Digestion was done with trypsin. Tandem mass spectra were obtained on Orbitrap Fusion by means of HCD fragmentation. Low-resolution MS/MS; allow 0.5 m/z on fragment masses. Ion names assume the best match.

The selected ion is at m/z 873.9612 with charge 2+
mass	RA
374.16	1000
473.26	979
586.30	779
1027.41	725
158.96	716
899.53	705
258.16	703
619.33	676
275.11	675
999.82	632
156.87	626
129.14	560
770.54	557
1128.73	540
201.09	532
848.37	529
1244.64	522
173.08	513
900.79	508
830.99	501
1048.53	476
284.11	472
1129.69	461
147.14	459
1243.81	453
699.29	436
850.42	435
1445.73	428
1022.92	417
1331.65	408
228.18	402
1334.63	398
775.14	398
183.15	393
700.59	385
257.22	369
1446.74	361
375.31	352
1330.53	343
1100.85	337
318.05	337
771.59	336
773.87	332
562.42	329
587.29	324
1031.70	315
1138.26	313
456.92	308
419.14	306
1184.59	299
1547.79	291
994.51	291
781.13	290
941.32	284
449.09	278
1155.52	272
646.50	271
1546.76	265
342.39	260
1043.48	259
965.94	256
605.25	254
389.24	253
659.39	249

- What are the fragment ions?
  147.14	y(1) +K
275.11	y(2) +Q
374.16	y(3) +V
473.26	y(4) +V
586.30	y(5) +I
699.29	y(6) +I
770.54	y(7) +A
899.53	y(8) +E
1027.41	y(9) +Q
1128.73	y(10) +T
1243.81	y(11) +D
1330.53	y(12) +S
1445.73	y(13) +D
1546.76	y(14) +T
773.87	y(14) 2+
201.09	b(2) +VT
619.33	b(6)
848.37	b(8) +TQ
1048.53	b(10) +EA
129.14	y(1)-H2O
257.22	y(2)-H2O
183.15	b(2)-H2O
284.11	b(3)-H2O
173.08	a(2)
389.24	a(4)
375.31	y(3) iso1
587.29	y(5) iso1
771.59	y(7) iso1
1129.69	y(10) iso1
1446.74	y(13) iso1
1547.79	y(14) iso1

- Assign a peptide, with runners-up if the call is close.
  VTTDSDTQEAIIVVQK 99%

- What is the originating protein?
  Cadherin-22 (Cdh22, Q9WTP5), residues 326 to 341.